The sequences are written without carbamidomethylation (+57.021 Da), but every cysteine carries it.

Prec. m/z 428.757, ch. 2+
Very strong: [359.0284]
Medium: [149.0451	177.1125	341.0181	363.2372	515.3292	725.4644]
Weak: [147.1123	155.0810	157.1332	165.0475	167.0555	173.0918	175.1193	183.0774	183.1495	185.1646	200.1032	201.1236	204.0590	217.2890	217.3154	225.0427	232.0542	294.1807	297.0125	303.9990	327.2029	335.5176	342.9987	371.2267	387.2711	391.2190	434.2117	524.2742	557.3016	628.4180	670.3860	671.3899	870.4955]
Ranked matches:
* MPIQVIR, 95%
Modified residues: none; Elemental formula: C38H69N11O9S; Calculated monoisotopic mass: 855.5000 Da; Matched intensity: 17%; Cleavages seen: 5 of 6; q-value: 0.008; From protein: Fumarate hydratase, mitochondrial (fh, Q7SX99); Protein positions: 87-93; Taxon: Danio rerio; Neutral mass: 855.499 Da
Identified fragments: 175.1193 -> y1+; 387.2711 -> y3+; 515.3292 -> y4+; 628.4180 -> y5+; 725.4644 -> y6+; 363.2372 -> y6++

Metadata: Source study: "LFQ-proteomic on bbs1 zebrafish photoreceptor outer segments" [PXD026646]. Source species: Danio rerio. Recorded for this sample: material: photoreceptor outer segments (retina); genotype: bbs1 knockout; time: adult, 5 months; extract: sucrose gradient enriched outer segments. Cleaved with trypsin. Data were collected with HCD fragmentation on Q Exactive HF.